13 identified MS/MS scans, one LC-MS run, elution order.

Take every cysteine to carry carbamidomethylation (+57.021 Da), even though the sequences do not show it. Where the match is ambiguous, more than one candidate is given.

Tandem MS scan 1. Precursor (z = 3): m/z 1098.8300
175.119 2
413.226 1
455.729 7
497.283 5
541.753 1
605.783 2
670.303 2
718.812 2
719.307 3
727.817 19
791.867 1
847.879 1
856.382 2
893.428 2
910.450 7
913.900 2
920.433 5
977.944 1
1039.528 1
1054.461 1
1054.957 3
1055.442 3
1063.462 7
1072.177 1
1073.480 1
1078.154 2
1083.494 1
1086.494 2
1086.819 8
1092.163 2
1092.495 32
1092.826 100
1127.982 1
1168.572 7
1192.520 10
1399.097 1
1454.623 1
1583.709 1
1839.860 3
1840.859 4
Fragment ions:
m/z 175.12: y1+
m/z 497.28: y4+
m/z 1039.53: y9+
m/z 1168.57: y10+
m/z 1839.86: y16+
m/z 920.43: y16++
m/z 977.94: y17++
m/z 1192.52: y21++
m/z 413.23: b3+
m/z 910.45: b7+
m/z 455.73: b7++
m/z 605.78: b10++
m/z 670.30: b11++
m/z 1454.62: b12+
m/z 727.82: b12++
m/z 791.87: b13++
m/z 856.38: b14++
m/z 1063.46: b18++
m/z 1127.98: b19++
m/z 1399.10: b24++
m/z 893.43: b7-NH3+
m/z 718.81: b12-H2O++
m/z 719.31: b12-NH3++
m/z 847.88: b14-NH3++
m/z 1054.46: b18-H2O++
m/z 1054.96: b18-NH3++
m/z 1092.50: p-H2O+++
m/z 1092.83: p-NH3+++
m/z 1840.86: y16+ M+1
Proposed peptide: QRQPREDGNEEDKENQGDETQGQQPPQR selected as M+1 [90%]
Source protein: Y-box-binding protein 1 (YBX1, P67809) | Organism: Homo sapiens

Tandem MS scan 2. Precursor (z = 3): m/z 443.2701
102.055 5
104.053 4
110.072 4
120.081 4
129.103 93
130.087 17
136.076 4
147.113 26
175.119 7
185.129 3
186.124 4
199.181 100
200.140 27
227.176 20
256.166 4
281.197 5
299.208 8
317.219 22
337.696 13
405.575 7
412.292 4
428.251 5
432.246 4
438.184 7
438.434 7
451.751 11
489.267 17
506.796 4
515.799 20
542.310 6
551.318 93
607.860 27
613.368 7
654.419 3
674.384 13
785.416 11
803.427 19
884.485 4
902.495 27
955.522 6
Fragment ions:
m/z 147.11: y1+
m/z 317.22: y3+
m/z 432.25: y4+
m/z 489.27: y5+
m/z 674.38: y7+
m/z 337.70: y7++
m/z 803.43: y8+
m/z 902.50: y9+
m/z 451.75: y9++
m/z 515.80: y10++
m/z 551.32: y11++
m/z 607.86: y12++
m/z 405.58: y12+++
m/z 227.18: b2+
m/z 654.42: b6+
m/z 129.10: y1-H2O+
m/z 130.09: y1-NH3+
m/z 299.21: y3-H2O+
m/z 785.42: y8-H2O+
m/z 884.49: y9-H2O+
m/z 506.80: y10-H2O++
m/z 542.31: y11-H2O++
m/z 199.18: a2+
m/z 185.13: internal IA
m/z 186.12: internal GK
m/z 200.14: internal AK
m/z 412.29: internal IAKV
m/z 428.25: internal AKVE
m/z 102.06: immonium E
Proposed peptide: LIAKVEGKGN(deam)GIK [99%]
Precursor error: +1.0 ppm | Source protein: Eukaryotic translation initiation factor 5 (EIF5, P55010) | Organism: Homo sapiens

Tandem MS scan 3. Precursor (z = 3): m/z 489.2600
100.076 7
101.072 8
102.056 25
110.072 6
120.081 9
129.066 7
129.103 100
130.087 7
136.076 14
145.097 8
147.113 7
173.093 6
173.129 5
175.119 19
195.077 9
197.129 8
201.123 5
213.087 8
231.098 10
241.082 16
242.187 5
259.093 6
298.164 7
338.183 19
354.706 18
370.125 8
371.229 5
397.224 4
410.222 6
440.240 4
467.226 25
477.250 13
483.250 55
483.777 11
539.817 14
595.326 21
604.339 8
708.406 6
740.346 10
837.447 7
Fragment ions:
m/z 175.12: y1+
m/z 338.18: y2+
m/z 467.23: y3+
m/z 595.33: y4+
m/z 298.16: y4++
m/z 708.41: y5+
m/z 354.71: y5++
m/z 837.45: y6+
m/z 539.82: y8++
m/z 604.34: y9++
m/z 259.09: b2+
m/z 410.22: y6-H2O++
m/z 241.08: b2-H2O+
m/z 370.13: b3-H2O+
m/z 740.35: b6-H2O+
m/z 102.06: a1+
m/z 231.10: a2+
m/z 483.25: p-H2O+++
m/z 242.19: internal LK
m/z 371.23: internal ELK
m/z 136.08: immonium Y
Proposed peptide: EEELKELKEYR [90%]
Precursor error: +8.3 ppm | Source protein: PSME3-interacting protein (PSME3IP1, Q9GZU8) | Organism: Homo sapiens

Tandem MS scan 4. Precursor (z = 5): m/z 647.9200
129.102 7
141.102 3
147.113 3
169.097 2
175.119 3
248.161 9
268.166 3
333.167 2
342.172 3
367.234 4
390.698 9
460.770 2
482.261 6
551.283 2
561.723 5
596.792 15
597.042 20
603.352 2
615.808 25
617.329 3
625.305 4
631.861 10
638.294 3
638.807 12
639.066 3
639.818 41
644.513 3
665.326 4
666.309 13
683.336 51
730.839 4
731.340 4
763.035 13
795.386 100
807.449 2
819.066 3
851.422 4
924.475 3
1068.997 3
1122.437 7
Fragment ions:
m/z 147.11: y1+
m/z 248.16: y2+
m/z 1122.44: y9+
m/z 561.72: y9++
m/z 730.84: y12++
m/z 763.04: y19+++
m/z 795.39: y20+++
m/z 819.07: y21+++
m/z 268.17: b3+
m/z 367.23: b4+
m/z 482.26: b5+
m/z 683.34: b7+
m/z 851.42: b9+
m/z 129.10: y1-H2O+
m/z 551.28: b6-H2O+
m/z 665.33: b7-H2O+
m/z 666.31: b7-NH3+
m/z 141.10: internal PA-CO
m/z 169.10: internal PA
m/z 731.34: y12++ M+1
Proposed peptide: PGLVDSNPAPPESQEKKPLKPCCACPETK selected as M+1 [90%]
Source protein: Cytochrome c oxidase copper chaperone (COX17, Q14061) | Organism: Homo sapiens

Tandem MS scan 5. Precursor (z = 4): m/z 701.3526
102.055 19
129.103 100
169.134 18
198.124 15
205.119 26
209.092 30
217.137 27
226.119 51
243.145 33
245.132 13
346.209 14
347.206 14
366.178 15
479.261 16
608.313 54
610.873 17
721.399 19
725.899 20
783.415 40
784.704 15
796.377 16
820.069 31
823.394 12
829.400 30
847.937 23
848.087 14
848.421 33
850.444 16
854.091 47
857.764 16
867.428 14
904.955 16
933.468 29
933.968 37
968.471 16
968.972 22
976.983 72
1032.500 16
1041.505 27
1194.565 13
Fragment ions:
m/z 346.21: y3+
m/z 610.87: y11++
m/z 725.90: y13++
m/z 783.42: y14++
m/z 847.94: y15++
m/z 904.96: y16++
m/z 933.47: y17++
m/z 976.98: y18++
m/z 1041.51: y19++
m/z 854.09: y24+++
m/z 243.15: b2+
m/z 608.31: b6+
m/z 721.40: b7+
m/z 850.44: b8+
m/z 129.10: y1-H2O+
m/z 968.47: y18-NH3++
m/z 1032.50: y19-H2O++
m/z 226.12: b2-NH3+
m/z 366.18: internal PGPN
m/z 479.26: internal PGPNI
m/z 102.06: immonium E
m/z 933.97: y17++ M+1
m/z 968.97: y18-NH3++ M+1
Proposed peptide: NKPGPNIESGNEDDDASFKIKTVAQK [90%]
Precursor error: -0.7 ppm | Source protein: Eukaryotic translation initiation factor 5B (EIF5B, O60841) | Organism: Homo sapiens

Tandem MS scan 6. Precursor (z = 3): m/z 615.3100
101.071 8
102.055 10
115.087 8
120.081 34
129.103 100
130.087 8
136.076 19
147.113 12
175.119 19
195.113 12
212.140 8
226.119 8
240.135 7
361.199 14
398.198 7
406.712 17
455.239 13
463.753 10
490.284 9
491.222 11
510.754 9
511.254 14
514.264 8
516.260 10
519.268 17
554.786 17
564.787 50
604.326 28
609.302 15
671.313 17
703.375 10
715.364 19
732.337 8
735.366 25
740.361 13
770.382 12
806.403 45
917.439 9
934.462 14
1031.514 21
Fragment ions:
m/z 175.12: y1+
m/z 490.28: y4+
m/z 604.33: y5+
m/z 735.37: y6+
m/z 806.40: y7+
m/z 934.46: y8+
m/z 1031.51: y9+
m/z 516.26: y9++
m/z 564.79: y10++
m/z 715.36: b6+
m/z 406.71: b7++
m/z 455.24: b8++
m/z 519.27: b9++
m/z 554.79: b10++
m/z 917.44: y8-NH3+
m/z 240.14: b2-H2O+
m/z 398.20: b7-NH3++
m/z 510.75: b9-NH3++
m/z 609.30: p-NH3+++
m/z 195.11: internal PP
m/z 226.12: internal PQ
m/z 101.07: immonium Q
m/z 102.06: immonium E
m/z 511.25: b9-NH3++ M+1
Proposed peptide: KEEKAEPPQAMNALMR selected as M+1 [90%]
Source protein: Interleukin enhancer-binding factor 3 (ILF3, Q12906) | Organism: Homo sapiens

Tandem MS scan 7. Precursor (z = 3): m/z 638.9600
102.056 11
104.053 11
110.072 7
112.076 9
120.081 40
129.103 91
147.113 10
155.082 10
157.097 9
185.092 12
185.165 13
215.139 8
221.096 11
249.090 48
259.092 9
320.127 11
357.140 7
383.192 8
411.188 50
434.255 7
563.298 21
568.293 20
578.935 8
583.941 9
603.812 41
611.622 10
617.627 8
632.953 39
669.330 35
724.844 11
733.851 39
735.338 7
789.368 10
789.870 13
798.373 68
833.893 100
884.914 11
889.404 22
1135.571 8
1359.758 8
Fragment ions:
m/z 147.11: y1+
m/z 434.26: y3+
m/z 563.30: y4+
m/z 1135.57: y9+
m/z 568.29: y9++
m/z 603.81: y10++
m/z 669.33: y11++
m/z 733.85: y12++
m/z 798.37: y13++
m/z 833.89: y14++
m/z 249.09: b2+
m/z 320.13: b3+
m/z 129.10: y1-H2O+
m/z 724.84: y12-H2O++
m/z 789.37: y13-H2O++
m/z 185.09: b2-CH4SO+
m/z 221.10: a2+
m/z 617.63: p-CH4SO+++
m/z 632.95: p-H2O+++
m/z 259.09: internal EE
m/z 102.06: immonium E
m/z 104.05: immonium M
m/z 789.87: y13-H2O++ M+1
Proposed peptide: M(ox)TAEEMASDELKEMRK [99%]
Precursor error: +2.5 ppm | Source protein: Transcription elongation factor A protein 1 (TCEA1, P23193) | Organism: Homo sapiens

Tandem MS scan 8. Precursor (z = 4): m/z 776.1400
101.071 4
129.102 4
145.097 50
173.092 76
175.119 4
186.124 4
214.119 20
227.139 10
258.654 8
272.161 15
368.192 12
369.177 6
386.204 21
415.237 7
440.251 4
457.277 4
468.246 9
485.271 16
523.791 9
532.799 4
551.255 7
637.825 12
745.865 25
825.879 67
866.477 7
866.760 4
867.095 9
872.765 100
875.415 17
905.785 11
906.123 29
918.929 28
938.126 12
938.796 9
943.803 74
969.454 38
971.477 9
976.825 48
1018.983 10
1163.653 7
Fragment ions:
m/z 175.12: y1+
m/z 258.65: y4++
m/z 415.24: y7++
m/z 637.83: y11++
m/z 745.87: y13++
m/z 825.88: y14++
m/z 875.42: y15++
m/z 918.93: y16++
m/z 969.45: y17++
m/z 1018.98: y18++
m/z 872.77: y23+++
m/z 905.79: y24+++
m/z 943.80: y25+++
m/z 976.83: y26+++
m/z 173.09: b2+
m/z 272.16: b3+
m/z 386.20: b4+
m/z 485.27: b5+
m/z 866.48: b8+
m/z 532.80: b10++
m/z 1163.65: b11+
m/z 368.19: b4-H2O+
m/z 369.18: b4-NH3+
m/z 468.25: b5-NH3+
m/z 523.79: b10-H2O++
m/z 145.10: a2+
m/z 457.28: a5+
m/z 186.12: internal VN-CO
m/z 214.12: internal VN
m/z 101.07: immonium Q
m/z 906.12: y24+++ M+1
Proposed peptide: TAVNVPRQPTVTSVCSETSQELAEGQRR selected as M+1 [90%]
Source protein: PDZ and LIM domain protein 5 (PDLIM5, Q96HC4) | Organism: Homo sapiens

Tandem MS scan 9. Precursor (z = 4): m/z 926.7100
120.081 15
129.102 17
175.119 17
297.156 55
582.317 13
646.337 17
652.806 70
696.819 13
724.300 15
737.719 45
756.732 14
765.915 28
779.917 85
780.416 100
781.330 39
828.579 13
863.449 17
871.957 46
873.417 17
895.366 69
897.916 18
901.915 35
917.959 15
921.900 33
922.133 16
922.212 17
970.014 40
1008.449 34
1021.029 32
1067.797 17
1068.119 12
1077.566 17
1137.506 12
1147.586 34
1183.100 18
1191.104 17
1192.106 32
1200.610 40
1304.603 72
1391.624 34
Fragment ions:
m/z 175.12: y1+
m/z 724.30: y7+
m/z 781.33: y8+
m/z 895.37: y9+
m/z 1008.45: y10+
m/z 1304.60: y13+
m/z 652.81: y13++
m/z 1391.62: y14+
m/z 646.34: b11++
m/z 779.92: b14++
m/z 871.96: b16++
m/z 970.01: b18++
m/z 1077.57: b20++
m/z 737.72: b21+++
m/z 780.42: b7-NH3+
m/z 863.45: b16-NH3++
m/z 1147.59: b22-H2O++
m/z 1191.10: b23-H2O++
m/z 922.21: p-NH3++++
m/z 297.16: internal PAQ
Proposed peptide: LRVTPTEEHVEGPLPSPVTNGTSPAQLNGGSACSSR selected as M+1 [85%] / other [15%]
Source protein: Na(+)/H(+) exchange regulatory cofactor NHE-RF2 (NHERF2, Q15599) | Organism: Homo sapiens

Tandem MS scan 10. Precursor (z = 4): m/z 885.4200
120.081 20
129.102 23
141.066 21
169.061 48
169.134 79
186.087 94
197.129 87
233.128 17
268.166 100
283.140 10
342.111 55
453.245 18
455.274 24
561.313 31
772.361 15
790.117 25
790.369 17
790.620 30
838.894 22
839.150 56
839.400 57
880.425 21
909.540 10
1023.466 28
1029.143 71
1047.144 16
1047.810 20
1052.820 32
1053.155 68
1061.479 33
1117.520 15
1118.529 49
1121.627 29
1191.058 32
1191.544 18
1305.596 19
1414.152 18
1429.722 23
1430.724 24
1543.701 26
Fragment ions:
m/z 909.54: y8+
m/z 455.27: y8++
m/z 1121.63: y10+
m/z 561.31: y10++
m/z 880.43: y15++
m/z 1117.52: y19++
m/z 1191.06: y20++
m/z 1305.60: y22++
m/z 1029.14: y26+++
m/z 1052.82: y27+++
m/z 838.89: y29++++
m/z 186.09: b2+
m/z 283.14: b3+
m/z 453.25: b5+
m/z 1047.81: b28+++
m/z 129.10: y1-H2O+
m/z 169.06: b2-NH3+
m/z 268.17: internal PVA
m/z 120.08: immonium F
m/z 839.15: y29++++ M+1
m/z 839.40: y29++++ M+2
m/z 1053.16: y27+++ M+1
Proposed peptide: GQPVAPYNTTQFLMDDHDQEEPDLKTGLYSK selected as M+1 [90%]
Source protein: Protein HEXIM1 (HEXIM1, O94992) | Organism: Homo sapiens

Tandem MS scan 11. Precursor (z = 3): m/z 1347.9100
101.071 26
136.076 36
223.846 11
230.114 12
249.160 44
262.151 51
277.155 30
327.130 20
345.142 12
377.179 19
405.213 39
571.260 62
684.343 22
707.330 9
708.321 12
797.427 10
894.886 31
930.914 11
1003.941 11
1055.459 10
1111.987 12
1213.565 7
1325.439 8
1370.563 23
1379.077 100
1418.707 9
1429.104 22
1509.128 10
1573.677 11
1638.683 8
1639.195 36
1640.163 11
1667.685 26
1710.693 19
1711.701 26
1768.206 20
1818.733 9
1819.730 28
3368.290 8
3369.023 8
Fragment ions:
m/z 262.15: y2+
m/z 377.18: y3+
m/z 571.26: y5+
m/z 684.34: y6+
m/z 797.43: y7+
m/z 1213.57: y10+
m/z 707.33: y12++
m/z 1573.68: y13+
m/z 894.89: y15++
m/z 1003.94: y17++
m/z 1379.08: y23++
m/z 1638.68: y27++
m/z 1710.69: y29++
m/z 1768.21: y30++
m/z 1818.73: y31++
m/z 277.16: b2+
m/z 405.21: b3+
m/z 708.32: b6+
m/z 1819.73: b15+
m/z 1370.56: y23-NH3++
m/z 249.16: a2+
m/z 230.11: internal QT
m/z 327.13: internal QTD-H2O
m/z 345.14: internal QTD
m/z 101.07: immonium Q
m/z 136.08: immonium Y
m/z 1639.20: y27++ M+1
Proposed peptide: YIQTDSGPYCVPCYDNTFANTCAECQQLIGHDSR selected as M+1 [85%] / other [15%]
Source protein: Four and a half LIM domains protein 3 (FHL3, Q13643) | Organism: Homo sapiens

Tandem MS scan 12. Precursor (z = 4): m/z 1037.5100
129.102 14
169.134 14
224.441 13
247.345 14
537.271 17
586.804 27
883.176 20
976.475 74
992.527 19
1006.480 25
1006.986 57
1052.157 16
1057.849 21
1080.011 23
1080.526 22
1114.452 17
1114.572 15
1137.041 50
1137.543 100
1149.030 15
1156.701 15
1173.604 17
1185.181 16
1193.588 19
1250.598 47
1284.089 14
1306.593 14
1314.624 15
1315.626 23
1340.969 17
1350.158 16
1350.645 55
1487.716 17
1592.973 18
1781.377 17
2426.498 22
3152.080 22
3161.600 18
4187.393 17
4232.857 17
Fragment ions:
m/z 1006.48: y18++
m/z 1080.01: y19++
m/z 1137.04: y20++
m/z 1193.59: y21++
m/z 1250.60: y22++
m/z 1314.62: y23++
m/z 1350.16: y24++
m/z 1487.72: y27++
m/z 976.48: b9+
m/z 537.27: b10++
m/z 586.80: b11++
m/z 1173.60: y11-NH3+
m/z 1006.99: y18++ M+1
m/z 1137.54: y20++ M+1
Proposed peptide: LSSAKTDCLPVSSTAQNINFSESIQNYTDKSAQNLASR selected as M+1 [90%]
Source protein: RecQ-like DNA helicase BLM (BLM, P54132) | Organism: Homo sapiens

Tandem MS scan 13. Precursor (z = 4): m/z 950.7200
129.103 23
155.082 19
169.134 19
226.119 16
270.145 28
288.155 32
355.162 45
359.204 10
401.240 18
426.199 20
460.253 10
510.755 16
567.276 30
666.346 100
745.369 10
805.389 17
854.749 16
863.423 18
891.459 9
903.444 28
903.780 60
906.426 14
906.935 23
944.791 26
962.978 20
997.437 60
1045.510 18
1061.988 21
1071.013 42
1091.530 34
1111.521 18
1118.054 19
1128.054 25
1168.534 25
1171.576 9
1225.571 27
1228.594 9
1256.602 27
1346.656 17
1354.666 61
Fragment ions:
m/z 359.20: y3+
m/z 460.25: y4+
m/z 906.43: y16++
m/z 962.98: y17++
m/z 1071.01: y19++
m/z 1256.60: y23++
m/z 1354.67: y25++
m/z 903.44: y25+++
m/z 567.28: b6+
m/z 666.35: b7+
m/z 891.46: b9+
m/z 1091.53: b11+
m/z 1171.58: b12-NH3+
m/z 270.15: internal SLS-H2O
m/z 288.16: internal SLS
m/z 355.16: internal PQE
m/z 426.20: internal PQEA
m/z 903.78: y25+++ M+1
m/z 906.94: y16++ M+1
Proposed peptide: SPDPGIVPQEAPVGNSLSELSEENFDGKFANLTPSR selected as M+1 [90%]
Source protein: Protein transport protein Sec16A (SEC16A, O15027) | Organism: Homo sapiens

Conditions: The sample was obtained from Homo sapiens. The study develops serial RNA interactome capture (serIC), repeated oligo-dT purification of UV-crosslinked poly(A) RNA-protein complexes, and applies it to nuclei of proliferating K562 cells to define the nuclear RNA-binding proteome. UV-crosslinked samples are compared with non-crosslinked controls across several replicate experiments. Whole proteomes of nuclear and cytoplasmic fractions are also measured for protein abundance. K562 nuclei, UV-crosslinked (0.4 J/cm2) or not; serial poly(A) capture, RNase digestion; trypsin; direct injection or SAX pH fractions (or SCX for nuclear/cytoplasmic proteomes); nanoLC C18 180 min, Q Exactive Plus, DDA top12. Sample conditions: strain: K562; material: cytoplasmic fraction; extract: total protein; method: nanoLC-MS/MS Q Exactive Plus, data-dependent. The peptides come from proteins digested with trypsin. Acquired with HCD fragmentation.